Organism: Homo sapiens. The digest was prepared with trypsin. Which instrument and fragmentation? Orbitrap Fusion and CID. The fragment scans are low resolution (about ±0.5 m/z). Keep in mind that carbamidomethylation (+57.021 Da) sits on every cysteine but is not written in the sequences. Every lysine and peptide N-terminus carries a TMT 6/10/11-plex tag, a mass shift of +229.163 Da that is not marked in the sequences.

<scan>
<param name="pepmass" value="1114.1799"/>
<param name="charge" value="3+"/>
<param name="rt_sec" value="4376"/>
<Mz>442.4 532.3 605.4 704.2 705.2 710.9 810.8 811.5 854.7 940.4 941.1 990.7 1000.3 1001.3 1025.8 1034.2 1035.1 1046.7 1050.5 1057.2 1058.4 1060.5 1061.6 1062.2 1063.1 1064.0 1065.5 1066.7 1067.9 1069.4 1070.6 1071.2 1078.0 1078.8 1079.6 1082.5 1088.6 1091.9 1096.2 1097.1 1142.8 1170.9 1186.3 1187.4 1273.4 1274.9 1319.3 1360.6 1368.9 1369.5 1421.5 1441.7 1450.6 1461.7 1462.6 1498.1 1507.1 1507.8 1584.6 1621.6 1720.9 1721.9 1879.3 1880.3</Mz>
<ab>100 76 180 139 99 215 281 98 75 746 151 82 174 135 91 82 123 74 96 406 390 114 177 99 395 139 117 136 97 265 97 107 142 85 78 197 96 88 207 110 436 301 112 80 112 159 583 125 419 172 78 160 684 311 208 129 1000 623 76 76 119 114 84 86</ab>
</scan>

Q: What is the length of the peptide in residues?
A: 29 residues in total.

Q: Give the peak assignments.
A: 704.2 y6, 1000.3 y9 +PAQ, 1057.2 y10 +G, 1186.3 y11 +E, 1273.4 y12 +S, 1360.6 y13 +S, 1461.7 y14 +T, 1063.1 b7, 532.3 b7++, 710.9 b10++ +PME, 810.8 b12++ +AE, 854.7 b13++ +S, 940.4 b15++ +GD, 990.7 b16++ +T, 1034.2 b17++ +S, 1078.0 b18++ +S, 1142.8 b19++ +E, 1170.9 b20++ +G, 1319.3 b23++ +PAQ, 1368.9 b24++ +V, 1450.6 b25++ +Y, 1507.1 b26++ +L, 1069.4 b18-NH3++ or b18-H2O++, 1498.1 b26-NH3++ or b26-H2O++, 1001.3 y9 isotope, 1064.0 b7 isotope, 1187.4 y11 isotope, 1462.6 y14 isotope

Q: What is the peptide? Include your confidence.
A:
* RTCETGEPMEAESGDTSSEGPAQVYLPGR (confidence 0.99)

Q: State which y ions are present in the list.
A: y6, y9, y10, y11, y12, y13 and y14.

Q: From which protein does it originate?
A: Glutamate-rich WD repeat-containing protein 1 (GRWD1, Q9BQ67), residues 9 to 37.